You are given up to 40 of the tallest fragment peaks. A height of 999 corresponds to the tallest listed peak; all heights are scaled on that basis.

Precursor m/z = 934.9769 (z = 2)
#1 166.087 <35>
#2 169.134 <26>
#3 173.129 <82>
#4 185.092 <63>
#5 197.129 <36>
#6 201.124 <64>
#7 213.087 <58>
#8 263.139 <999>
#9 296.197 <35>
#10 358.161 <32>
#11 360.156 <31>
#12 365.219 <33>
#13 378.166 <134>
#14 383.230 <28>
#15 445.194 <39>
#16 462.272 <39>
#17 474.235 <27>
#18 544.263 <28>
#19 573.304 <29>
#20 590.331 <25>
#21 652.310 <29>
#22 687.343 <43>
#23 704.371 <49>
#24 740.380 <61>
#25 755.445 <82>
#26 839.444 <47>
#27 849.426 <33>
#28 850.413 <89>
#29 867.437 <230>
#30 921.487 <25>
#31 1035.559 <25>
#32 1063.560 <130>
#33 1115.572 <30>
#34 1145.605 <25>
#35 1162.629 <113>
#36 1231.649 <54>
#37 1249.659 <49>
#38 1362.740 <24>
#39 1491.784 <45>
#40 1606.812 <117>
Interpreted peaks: 166.087 -> y1 +F | 263.139 -> y2 +P | 378.166 -> y3 +D | 462.272 -> b4 | 590.331 -> b5 +Q | 704.371 -> b6 +N | 867.437 -> b7 +Y | 1063.560 -> b9 +PV | 1162.629 -> b10 +V | 1249.659 -> b11 +S | 1362.740 -> b12 +I | 1491.784 -> b13 +E | 1606.812 -> b14 +D | 360.156 -> y3-H2O | 573.304 -> b5-NH3 | 687.343 -> b6-NH3 | 849.426 -> b7-H2O | 850.413 -> b7-NH3 | 474.235 -> b8-NH3^2+ | 1145.605 -> b10-NH3 | 1231.649 -> b11-H2O | 839.444 -> a7 | 1035.559 -> a9 | 169.134 -> int(PV-CO) | 173.129 -> int(SI-CO) | 185.092 -> int(DP-CO) | 197.129 -> int(PV) | 201.124 -> int(SI) | 213.087 -> int(DP) | 296.197 -> int(PVV) | 358.161 -> int(IED) | 383.230 -> int(PVVS) | 445.194 -> int(SIED)
Interpretation: KSFVQNYPVVSIEDPF - 99%
PTMs: none; Molecular formula: C88H129N19O26; Calculated mass: 1867.9356 Da; Bonds covered: 11 of 15; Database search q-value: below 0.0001; Observed mass: 1867.939 Da

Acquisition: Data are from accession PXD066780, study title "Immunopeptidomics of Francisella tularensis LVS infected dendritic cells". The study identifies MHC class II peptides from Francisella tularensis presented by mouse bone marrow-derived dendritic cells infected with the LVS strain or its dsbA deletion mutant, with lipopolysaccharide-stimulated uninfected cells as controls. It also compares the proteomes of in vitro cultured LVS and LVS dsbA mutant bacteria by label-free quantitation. Enzyme field: none; sample not digested. Data acquired on Q Exactive.